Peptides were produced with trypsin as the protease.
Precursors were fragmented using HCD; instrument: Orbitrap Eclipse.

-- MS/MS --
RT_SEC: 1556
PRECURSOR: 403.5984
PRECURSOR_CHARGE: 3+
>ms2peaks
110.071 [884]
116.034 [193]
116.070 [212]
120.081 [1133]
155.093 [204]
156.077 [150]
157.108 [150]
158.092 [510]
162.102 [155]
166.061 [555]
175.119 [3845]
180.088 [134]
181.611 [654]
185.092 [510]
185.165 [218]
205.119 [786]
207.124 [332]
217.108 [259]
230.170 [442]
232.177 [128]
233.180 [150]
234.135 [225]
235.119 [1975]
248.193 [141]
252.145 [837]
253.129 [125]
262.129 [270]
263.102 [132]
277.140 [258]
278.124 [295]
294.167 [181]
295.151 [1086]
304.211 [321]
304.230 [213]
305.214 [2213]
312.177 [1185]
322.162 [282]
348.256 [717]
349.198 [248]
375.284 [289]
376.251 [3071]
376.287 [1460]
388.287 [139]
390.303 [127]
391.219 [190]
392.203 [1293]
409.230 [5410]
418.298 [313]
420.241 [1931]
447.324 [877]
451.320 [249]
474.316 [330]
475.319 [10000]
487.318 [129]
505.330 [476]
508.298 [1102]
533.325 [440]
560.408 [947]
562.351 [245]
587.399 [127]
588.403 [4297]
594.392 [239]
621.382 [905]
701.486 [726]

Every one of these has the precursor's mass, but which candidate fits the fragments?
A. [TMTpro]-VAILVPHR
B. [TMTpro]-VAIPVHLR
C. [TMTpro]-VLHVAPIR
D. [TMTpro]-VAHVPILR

A, which is [TMTpro]-VAILVPHR. The matched b and y ions number 9 for A, 4 for B, 1 for C and 2 for D.

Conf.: 0.95
Fragment assignments:
* 475.319 = b2
* 409.230 = y3
* 588.403 = b3
* 175.119 = y1
* 305.214 = intact tag
* 235.119 = internal PH
* 376.287 = a1
* 392.203 = y3-17
* 312.177 = y2
* 508.298 = y4
* 295.151 = y2-17
* 560.408 = a3
* 621.382 = y5
* 110.071 = imm. H
* 447.324 = a2
* 205.119 = y3^2+
* 701.486 = b4
* 158.092 = y1-17
* 207.124 = internal PH-28
* 391.219 = y3-18
* 294.167 = y2-18
* 157.108 = y1-18